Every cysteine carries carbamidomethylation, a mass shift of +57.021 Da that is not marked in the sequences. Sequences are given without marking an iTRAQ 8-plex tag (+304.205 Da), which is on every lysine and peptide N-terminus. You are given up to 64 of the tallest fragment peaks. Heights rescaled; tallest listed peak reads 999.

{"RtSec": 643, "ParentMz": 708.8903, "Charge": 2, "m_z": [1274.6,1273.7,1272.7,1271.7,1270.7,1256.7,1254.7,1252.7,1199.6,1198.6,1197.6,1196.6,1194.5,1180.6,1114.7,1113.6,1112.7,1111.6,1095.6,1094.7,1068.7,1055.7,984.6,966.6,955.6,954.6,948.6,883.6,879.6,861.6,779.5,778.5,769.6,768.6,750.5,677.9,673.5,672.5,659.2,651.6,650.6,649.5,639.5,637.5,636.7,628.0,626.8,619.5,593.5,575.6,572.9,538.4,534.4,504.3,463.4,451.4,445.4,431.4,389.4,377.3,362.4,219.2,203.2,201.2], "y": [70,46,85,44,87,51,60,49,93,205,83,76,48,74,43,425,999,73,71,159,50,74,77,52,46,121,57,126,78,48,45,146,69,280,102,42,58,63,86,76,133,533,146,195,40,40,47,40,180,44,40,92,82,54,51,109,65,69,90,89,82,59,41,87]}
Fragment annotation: 451.4 -> y1; 538.4 -> y2; 639.5 -> y3; 768.6 -> y4; 883.6 -> y5; 954.6 -> y6; 1055.7 -> y7; 362.4 -> b1; 463.4 -> b2; 534.4 -> b3; 649.5 -> b4; 778.5 -> b5; 879.6 -> b6; 966.6 -> b7; 445.4 -> b2-H2O; 861.6 -> b6-H2O; 948.6 -> b7-H2O; 750.5 -> y4-H2O or a5; 650.6 -> b4 isotope; 769.6 -> y4 isotope; 779.5 -> b5 isotope; 955.6 -> y6 isotope
Peptide: GTADETSK
How sure: 99%
PTMs: only the fixed ones
Monoisotopic mass: 1415.7717 Da
Error: -4.0 ppm
Share of listed intensity explained: 37%
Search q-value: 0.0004
Source protein: AP-2 complex subunit mu (Ap2m1, P84092)
Residues: 228-235
Observed mass: 1415.766 Da

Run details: The material is from Rattus rattus. The sample: material: INS-1E insulinoma cells; strain: INS-1E. Cleaved with trypsin. MS instrument: LTQ Orbitrap Velos | fragmentation: CID. MS2 resolution: low (0.5 m/z tolerance).